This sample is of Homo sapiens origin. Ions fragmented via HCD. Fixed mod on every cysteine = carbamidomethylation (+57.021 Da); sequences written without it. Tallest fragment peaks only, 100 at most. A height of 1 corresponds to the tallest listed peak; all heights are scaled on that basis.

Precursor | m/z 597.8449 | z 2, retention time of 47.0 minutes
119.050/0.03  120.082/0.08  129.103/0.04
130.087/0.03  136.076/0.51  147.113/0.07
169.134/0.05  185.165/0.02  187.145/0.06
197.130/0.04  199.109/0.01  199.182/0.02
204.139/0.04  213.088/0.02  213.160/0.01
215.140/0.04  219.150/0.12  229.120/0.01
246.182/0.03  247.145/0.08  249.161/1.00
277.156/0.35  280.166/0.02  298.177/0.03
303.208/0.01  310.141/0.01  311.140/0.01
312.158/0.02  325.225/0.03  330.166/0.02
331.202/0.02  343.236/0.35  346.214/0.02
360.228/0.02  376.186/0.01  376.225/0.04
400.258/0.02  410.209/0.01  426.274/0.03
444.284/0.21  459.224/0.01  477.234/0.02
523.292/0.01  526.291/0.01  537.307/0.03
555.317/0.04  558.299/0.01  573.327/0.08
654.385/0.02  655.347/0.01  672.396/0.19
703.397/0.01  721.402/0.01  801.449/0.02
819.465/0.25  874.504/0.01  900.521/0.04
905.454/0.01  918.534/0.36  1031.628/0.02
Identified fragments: 147.113 (y1), 246.182 (y2), 343.236 (y3), 444.284 (y4), 573.327 (y5), 672.396 (y6), 819.465 (y7), 918.534 (y8), 277.156 (b2), 376.225 (b3), 523.292 (b4), 129.103 (y1-18), 130.087 (y1-17), 325.225 (y3-18), 426.274 (y4-18), 555.317 (y5-18), 654.385 (y6-18), 801.449 (y7-18), 900.521 (y8-18), 249.161 (a2), 169.134 (int(PV-28)), 185.165 (int(IV-28)), 197.130 (int(PV)), 199.109 (int(TP)), 213.160 (int(IV)), 219.150 (int(VF-28)), 229.120 (int(VE)), 247.145 (int(VF)), 280.166 (int(TPV-18)), 298.177 (int(TPV)), 312.158 (int(VET-18)), 330.166 (int(VET)), 346.214 (int(VFV)), 360.228 (int(IVF)), 376.186 (int(FVE)), 477.234 (int(FVET)), 120.082 (F immonium), 136.076 (Y immonium)
Match: YIVFVETPVK
Estimated probability: 99%
Also possible: n/a
Molecular formula: C59H91N11O15 | Calculated mass: 1193.6696 Da | Cleavages seen: 8 of 9 | Protein: Retinoid isomerohydrolase (RPE65, Q16518) | Location: 249-258 | Taxon: Homo sapiens | Precursor neutral mass: 1193.675 Da | Order not shown by the fragments: Y1-I2